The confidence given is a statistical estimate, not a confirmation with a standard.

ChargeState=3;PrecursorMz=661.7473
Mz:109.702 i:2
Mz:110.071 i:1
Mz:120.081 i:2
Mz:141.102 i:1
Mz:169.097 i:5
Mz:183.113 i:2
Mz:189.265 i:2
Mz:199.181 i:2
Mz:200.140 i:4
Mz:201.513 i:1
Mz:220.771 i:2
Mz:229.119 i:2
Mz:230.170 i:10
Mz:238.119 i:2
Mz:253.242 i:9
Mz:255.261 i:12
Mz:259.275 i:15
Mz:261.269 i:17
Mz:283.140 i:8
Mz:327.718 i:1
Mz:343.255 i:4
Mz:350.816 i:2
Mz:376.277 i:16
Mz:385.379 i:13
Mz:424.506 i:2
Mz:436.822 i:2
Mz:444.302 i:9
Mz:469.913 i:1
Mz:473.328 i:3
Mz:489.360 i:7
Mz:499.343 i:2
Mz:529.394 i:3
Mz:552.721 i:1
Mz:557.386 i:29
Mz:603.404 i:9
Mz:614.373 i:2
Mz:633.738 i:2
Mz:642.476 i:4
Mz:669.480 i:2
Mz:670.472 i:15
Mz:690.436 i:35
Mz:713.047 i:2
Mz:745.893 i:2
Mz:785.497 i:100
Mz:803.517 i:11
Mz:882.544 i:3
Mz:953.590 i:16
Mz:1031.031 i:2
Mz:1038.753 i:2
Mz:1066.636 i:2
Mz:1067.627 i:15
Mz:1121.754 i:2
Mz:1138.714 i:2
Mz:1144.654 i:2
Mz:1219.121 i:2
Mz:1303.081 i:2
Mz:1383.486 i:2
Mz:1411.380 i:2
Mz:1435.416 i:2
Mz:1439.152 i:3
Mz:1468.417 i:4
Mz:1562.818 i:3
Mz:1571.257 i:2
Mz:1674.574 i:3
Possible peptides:
1. (+229.16)-LTLIDPANLLSNLK(+229.16)	very high, 99%
Mods: a TMT 6/10/11-plex tag on the N-terminus and a TMT 6/10/11-plex tag on K14; Formula: C85[13C]8H161N19[15N]2O25; Cleavages seen: 13 of 13; Precursor neutral mass: 1982.220 Da; Order not fixed by the main ion series: none
Assigned peaks:
Mz:109.702 i:2 assignment:?
Mz:110.071 i:1 assignment:?
Mz:120.081 i:2 assignment:?
Mz:141.102 i:1 assignment:internal PA-CO
Mz:169.097 i:5 assignment:internal PA
Mz:183.113 i:2 assignment:?
Mz:189.265 i:2 assignment:?
Mz:199.181 i:2 assignment:?
Mz:200.140 i:4 assignment:?
Mz:201.513 i:1 assignment:?
Mz:220.771 i:2 assignment:?
Mz:229.119 i:2 assignment:internal ID
Mz:230.170 i:10 assignment:intact tag
Mz:238.119 i:2 assignment:?
Mz:253.242 i:9 assignment:?
Mz:255.261 i:12 assignment:?
Mz:259.275 i:15 assignment:?
Mz:261.269 i:17 assignment:?
Mz:283.140 i:8 assignment:internal PAN
Mz:327.718 i:1 assignment:?
Mz:343.255 i:4 assignment:b1
Mz:350.816 i:2 assignment:?
Mz:376.277 i:16 assignment:y1
Mz:385.379 i:13 assignment:?
Mz:424.506 i:2 assignment:?
Mz:436.822 i:2 assignment:?
Mz:444.302 i:9 assignment:b2
Mz:469.913 i:1 assignment:?
Mz:473.328 i:3 assignment:?
Mz:489.360 i:7 assignment:y2
Mz:499.343 i:2 assignment:?
Mz:529.394 i:3 assignment:a3
Mz:552.721 i:1 assignment:?
Mz:557.386 i:29 assignment:b3
Mz:603.404 i:9 assignment:y3
Mz:614.373 i:2 assignment:?
Mz:633.738 i:2 assignment:?
Mz:642.476 i:4 assignment:a4
Mz:669.480 i:2 assignment:?
Mz:670.472 i:15 assignment:b4
Mz:690.436 i:35 assignment:y4
Mz:713.047 i:2 assignment:?
Mz:745.893 i:2 assignment:?
Mz:785.497 i:100 assignment:b5
Mz:803.517 i:11 assignment:y5
Mz:882.544 i:3 assignment:b6
Mz:953.590 i:16 assignment:b7
Mz:1031.031 i:2 assignment:?
Mz:1038.753 i:2 assignment:?
Mz:1066.636 i:2 assignment:?
Mz:1067.627 i:15 assignment:b8
Mz:1121.754 i:2 assignment:?
Mz:1138.714 i:2 assignment:?
Mz:1144.654 i:2 assignment:?
Mz:1219.121 i:2 assignment:?
Mz:1303.081 i:2 assignment:?
Mz:1383.486 i:2 assignment:?
Mz:1411.380 i:2 assignment:?
Mz:1435.416 i:2 assignment:?
Mz:1439.152 i:3 assignment:?
Mz:1468.417 i:4 assignment:?
Mz:1562.818 i:3 assignment:?
Mz:1571.257 i:2 assignment:?
Mz:1674.574 i:3 assignment:?

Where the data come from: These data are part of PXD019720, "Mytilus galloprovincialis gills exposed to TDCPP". This sample is of Mytilus galloprovincialis origin. Sample conditions: run type: fraction series; material: gills; mixed conditions: control, solvent control (acetone) and TDCPP 10 µg/L at 7 and 28 days; extract: high pH reversed-phase peptide fraction; fraction: fraction 8. The protein sample was treated with trypsin for digestion. The instrument was LTQ Orbitrap Elite.